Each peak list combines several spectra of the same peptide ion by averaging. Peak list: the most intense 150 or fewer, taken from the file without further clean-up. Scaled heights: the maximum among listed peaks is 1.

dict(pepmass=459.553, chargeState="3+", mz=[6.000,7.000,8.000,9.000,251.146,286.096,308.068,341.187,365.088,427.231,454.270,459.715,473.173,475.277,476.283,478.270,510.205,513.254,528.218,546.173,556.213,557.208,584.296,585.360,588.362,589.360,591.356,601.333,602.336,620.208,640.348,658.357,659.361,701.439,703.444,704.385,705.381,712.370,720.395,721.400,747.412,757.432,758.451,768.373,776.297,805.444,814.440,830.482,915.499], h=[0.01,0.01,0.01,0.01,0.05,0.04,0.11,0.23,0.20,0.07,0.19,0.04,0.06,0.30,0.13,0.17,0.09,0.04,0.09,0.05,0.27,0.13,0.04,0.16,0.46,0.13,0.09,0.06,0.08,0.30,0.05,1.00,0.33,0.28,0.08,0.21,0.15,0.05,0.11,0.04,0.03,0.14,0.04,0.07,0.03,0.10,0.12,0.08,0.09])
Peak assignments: y3 +HGK at 341.187; y4 +L at 454.270; y5 +F at 601.333; y6 +G at 658.357; y7 +V at 757.432; y8 +G at 814.440; y9 +T at 915.499; b2 +M(+15.99)C(+57.02) at 308.068; b3 +G at 365.088; b6 +PTG at 620.208; b8 +VG at 776.297; b6-CH4SO at 556.213; int(LH) at 251.146; b6-CH4SO isotope at 557.208; y6 isotope at 659.361
Ranked matches:
#1 M(+15.99)C(+57.02)GPTGVGFLHGK (99%)
PTMs: oxidation on M1 and carbamidomethylation on C2
Molecular formula: C59H93N17O17S2
Theoretical neutral mass: 1375.6377 Da
Explained intensity: 50%
Cleavages seen: 9 of 12

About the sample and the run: The sample was sourced from Zea mays. Fragmented by CID.